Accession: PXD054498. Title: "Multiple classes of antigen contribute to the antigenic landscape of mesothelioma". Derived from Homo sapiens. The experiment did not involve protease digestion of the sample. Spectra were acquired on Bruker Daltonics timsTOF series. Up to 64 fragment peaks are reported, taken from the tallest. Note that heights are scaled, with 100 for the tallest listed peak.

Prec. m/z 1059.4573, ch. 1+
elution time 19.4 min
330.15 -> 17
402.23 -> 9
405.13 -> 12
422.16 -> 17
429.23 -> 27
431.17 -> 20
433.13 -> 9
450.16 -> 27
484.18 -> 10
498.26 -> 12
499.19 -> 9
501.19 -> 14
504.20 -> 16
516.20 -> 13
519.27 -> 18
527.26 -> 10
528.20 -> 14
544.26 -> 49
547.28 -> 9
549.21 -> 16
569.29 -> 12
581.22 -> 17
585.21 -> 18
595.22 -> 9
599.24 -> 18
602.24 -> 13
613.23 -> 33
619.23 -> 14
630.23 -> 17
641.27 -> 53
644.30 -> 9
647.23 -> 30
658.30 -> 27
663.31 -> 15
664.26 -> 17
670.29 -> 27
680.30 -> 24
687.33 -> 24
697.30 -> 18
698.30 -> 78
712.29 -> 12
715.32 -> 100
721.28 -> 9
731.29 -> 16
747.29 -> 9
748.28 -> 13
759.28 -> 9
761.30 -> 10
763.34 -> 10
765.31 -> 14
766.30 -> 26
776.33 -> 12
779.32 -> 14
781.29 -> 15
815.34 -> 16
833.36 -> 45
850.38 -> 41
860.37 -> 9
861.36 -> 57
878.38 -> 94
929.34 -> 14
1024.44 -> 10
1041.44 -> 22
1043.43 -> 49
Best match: ITDVDNGYY (99%)
Modifications: none | Calculated mass: 1058.4557 Da | Error: -5.3 ppm | Share of listed intensity explained: 51% | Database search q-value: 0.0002 | Source protein: Zinc finger CCCH-type with G patch domain-containing protein (ZGPAT, Q8N5A5) | Taxon: Homo sapiens | Precursor neutral mass: 1058.450 Da | Order not fixed by the main ion series: I1-V4
Marked peaks: b4 at 429.23, int. TDVD at 431.17, int. DNGY at 450.16, y4-17 at 499.19, y4 at 516.20, b5 at 544.26, y5-18 at 613.23, b6-17 at 641.27, b6 at 658.30, a7 at 687.33, b7-18 at 697.30, b7-17 at 698.30, y6-18 at 712.29, b7 at 715.32, a8 at 850.38, b8-18 at 860.37, b8-17 at 861.36, b8 at 878.38, y8-17 at 929.34, prec-18 at 1041.44